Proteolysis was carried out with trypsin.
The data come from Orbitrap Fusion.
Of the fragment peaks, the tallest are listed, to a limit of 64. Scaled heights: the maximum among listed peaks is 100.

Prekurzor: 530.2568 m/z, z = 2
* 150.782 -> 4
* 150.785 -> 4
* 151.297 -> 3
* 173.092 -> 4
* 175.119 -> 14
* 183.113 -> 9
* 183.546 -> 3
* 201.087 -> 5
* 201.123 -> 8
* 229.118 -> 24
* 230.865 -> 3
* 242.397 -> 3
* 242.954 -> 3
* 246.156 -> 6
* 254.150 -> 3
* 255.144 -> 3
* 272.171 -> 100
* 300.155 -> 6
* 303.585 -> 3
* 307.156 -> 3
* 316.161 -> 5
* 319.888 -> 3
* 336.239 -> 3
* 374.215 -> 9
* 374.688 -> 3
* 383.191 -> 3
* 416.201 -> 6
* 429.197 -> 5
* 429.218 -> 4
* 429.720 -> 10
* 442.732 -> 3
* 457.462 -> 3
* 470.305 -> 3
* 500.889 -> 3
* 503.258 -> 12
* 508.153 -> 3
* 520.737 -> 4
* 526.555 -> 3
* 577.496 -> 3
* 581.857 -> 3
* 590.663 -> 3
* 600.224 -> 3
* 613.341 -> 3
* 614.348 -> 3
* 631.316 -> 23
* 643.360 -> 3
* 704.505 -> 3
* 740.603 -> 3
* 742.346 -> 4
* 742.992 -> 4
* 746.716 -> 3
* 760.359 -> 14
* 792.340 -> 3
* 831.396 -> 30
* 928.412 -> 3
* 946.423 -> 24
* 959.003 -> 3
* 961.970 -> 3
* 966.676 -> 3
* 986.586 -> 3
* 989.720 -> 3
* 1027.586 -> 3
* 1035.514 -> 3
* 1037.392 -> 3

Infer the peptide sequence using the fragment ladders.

The neutral mass calculated from the precursor m/z 530.2568 and charge 2+ is 1058.499 Da.

Stepping through the y ions from the C-terminus, beginning from water plus a proton (19.018):
y1 175.119: +156.101 = R
y2 246.156: +71.037 = A
y3 374.215: +128.059 = Q
y4 503.258: +129.043 = E
y5 631.316: +128.058 = Q
y6 760.359: +129.043 = E
y7 831.396: +71.037 = A
y8 946.423: +115.027 = D
Intact peptide (MH+) less the final y ion: 113.08 = L/I

The b ladder begins at 1.007 (a proton) and is read from the N-terminus:
b2 229.118: +228.111 = a gap, perhaps D + L/I, or E + V, or M + P
b3 300.155: +71.037 = A
b4 429.197: +129.042 = E

The matching peptide is LDAEQEQAR; 1058.499 Da is its calculated mass. The masses do not tell L from I, so that choice is not read from the ladders.

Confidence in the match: 99%
Fragment matches: 175.119: y1 +R; 246.156: y2 +A; 374.215: y3 +Q; 503.258: y4 +E; 631.316: y5 +Q; 316.161: y5²⁺; 760.359: y6 +E; 831.396: y7 +A; 416.201: y7²⁺; 946.423: y8 +D; 229.118: b2 +LD; 300.155: b3 +A; 429.197: b4 +E; 307.156: y5-H2O²⁺; 742.346: y6-H2O; 928.412: y8-H2O; 201.123: a2; 173.092: internal AE-CO; 201.087: internal AE